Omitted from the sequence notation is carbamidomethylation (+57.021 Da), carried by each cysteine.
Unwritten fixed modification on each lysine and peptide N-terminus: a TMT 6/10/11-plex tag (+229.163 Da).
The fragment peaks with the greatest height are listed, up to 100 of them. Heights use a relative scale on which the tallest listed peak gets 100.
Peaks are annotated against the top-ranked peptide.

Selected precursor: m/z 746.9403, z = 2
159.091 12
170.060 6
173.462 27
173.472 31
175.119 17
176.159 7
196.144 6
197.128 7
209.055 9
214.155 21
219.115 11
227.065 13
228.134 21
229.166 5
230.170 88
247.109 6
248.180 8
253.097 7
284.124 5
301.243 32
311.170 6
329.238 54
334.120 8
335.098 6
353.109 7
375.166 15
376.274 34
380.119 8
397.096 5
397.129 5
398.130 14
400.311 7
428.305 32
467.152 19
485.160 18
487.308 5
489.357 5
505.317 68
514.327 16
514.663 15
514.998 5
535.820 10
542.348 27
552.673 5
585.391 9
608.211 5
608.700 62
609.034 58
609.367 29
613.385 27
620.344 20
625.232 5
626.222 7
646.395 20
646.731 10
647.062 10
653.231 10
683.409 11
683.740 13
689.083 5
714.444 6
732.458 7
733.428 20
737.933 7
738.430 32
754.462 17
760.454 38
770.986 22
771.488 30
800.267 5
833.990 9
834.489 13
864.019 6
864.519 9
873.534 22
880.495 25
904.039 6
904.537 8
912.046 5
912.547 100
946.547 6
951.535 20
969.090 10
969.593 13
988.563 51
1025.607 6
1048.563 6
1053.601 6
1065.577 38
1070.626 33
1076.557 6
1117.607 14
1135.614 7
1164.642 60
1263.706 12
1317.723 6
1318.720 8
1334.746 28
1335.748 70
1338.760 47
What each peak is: 376.27 y1, 505.32 y2, 620.34 y3, 733.43 y4, 880.50 y5, 951.54 y6, 1065.58 y7, 1164.64 y8, 329.24 b1, 428.31 b2, 542.35 b3, 613.39 b4, 760.45 b5, 873.53 b6, 988.56 b7, 1117.61 b8, 487.31 y2-18, 301.24 a1, 400.31 a2, 585.39 a4, 732.46 a5, 737.93 p-18(2+), 738.43 p-17(2+), 230.17 cleaved tag
Proposed peptides:
1) VVNAFIDEK - 0.99
Formula: C63[13C]8H115N13[15N]2O19
Theoretical neutral mass: 1491.8703 Da
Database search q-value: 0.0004
Protein: Putative GTP-binding protein (CTHT_0052700, G0SDR3)
Taxon: Chaetomium thermophilum
Measured neutral mass: 1491.866 Da
Order taken from the database: none

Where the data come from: Sample organism: Thermochaetoides thermophila. Sample conditions: strain: CGMCC 3.17990; material: mycelium; medium: CCM medium; time: 3 days growth; temperature: 30, 50 and 55 °C mixed in one TMT set; fraction: 2. The proteins had been digested by trypsin. Data were collected with HCD fragmentation on Q Exactive Plus.